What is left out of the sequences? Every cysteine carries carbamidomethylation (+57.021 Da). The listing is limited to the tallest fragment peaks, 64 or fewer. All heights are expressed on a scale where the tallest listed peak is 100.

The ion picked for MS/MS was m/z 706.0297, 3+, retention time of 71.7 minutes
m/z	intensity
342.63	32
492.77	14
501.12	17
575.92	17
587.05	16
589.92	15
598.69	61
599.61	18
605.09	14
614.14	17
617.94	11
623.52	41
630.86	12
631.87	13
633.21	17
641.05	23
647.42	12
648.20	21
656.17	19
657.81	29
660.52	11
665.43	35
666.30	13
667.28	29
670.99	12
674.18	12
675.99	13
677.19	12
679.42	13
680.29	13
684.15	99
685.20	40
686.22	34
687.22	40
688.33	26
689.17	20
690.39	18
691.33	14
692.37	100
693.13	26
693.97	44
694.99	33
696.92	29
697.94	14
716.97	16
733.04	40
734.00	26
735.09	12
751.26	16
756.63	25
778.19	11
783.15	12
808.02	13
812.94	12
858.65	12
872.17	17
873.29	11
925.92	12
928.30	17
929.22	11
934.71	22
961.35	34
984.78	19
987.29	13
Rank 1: GDATM(ox)LQPTLM(ox)AAVPAILDR, 90%
Chemical formula: C90H154N24O30S2
Monoisotopic mass: 2115.0704 Da
Mass error: -1.5 ppm
Bonds covered: 4 of 19
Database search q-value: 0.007
Precursor neutral mass: 2115.067 Da
Residues the ladder does not order: G1-M5, L6-Q7, P8-A12, A13-V14, P15-R20
Peak identities:
- 342.63: y6^2
- 631.87: b12^2
- 667.28: b13^2 or y6-NH3
- 684.15: y6
- 685.20: y6 isotope
- 692.37: y13^2
- 716.97: b14^2
- 756.63: y14^2 or b15-H2O^2
- 812.94: y15^2

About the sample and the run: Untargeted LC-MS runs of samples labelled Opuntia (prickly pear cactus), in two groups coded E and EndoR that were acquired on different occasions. Peptides were generated by digestion with trypsin. Precursor fragmentation: CID. Fragments were measured at unit resolution, so match them within 0.5 m/z.